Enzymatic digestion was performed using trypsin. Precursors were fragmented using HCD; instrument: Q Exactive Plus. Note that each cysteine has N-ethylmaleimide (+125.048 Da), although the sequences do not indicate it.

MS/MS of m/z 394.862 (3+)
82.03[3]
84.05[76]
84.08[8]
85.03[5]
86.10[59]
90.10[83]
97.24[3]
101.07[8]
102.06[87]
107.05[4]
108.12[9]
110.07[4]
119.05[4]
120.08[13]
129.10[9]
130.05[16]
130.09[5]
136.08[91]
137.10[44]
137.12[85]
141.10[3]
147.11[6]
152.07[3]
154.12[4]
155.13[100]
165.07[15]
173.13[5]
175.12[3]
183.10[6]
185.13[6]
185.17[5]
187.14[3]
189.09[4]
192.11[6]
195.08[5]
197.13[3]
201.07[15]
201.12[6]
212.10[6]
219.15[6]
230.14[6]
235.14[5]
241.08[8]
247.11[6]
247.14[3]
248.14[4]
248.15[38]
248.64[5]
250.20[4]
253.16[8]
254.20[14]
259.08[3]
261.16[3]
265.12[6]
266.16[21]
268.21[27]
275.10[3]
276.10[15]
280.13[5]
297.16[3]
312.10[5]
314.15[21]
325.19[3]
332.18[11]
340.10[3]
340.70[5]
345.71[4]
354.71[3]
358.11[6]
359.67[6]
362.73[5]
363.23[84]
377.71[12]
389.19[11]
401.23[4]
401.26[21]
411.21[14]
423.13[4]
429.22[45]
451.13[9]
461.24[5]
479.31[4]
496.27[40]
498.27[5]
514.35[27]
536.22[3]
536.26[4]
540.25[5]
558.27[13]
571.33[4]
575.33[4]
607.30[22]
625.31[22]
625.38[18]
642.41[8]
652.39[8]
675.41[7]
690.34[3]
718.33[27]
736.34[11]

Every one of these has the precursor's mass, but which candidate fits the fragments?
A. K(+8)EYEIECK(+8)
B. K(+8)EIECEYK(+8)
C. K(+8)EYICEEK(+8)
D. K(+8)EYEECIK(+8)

K(+8)EYEECIK(+8), listed as D. Ion matches (b and y): 5 for A, 3 for B, 3 for C and 8 for D.

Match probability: 98%
Fragment ions:
84.05,immonium E-H2O
86.10,immonium L/I
102.06,immonium E
136.08,immonium Y
137.12,y1-H2O
155.13,y1
248.15,b2-H2O
248.64,y3²⁺
250.20,y2-H2O
266.16,b2
268.21,y2
389.19,parent-NH3³⁺
401.23,a3
411.21,b3-H2O
429.22,b3
496.27,y3
540.25,b4-H2O
558.27,b4
607.30,y4-H2O
625.31,y4
736.34,y5-H2O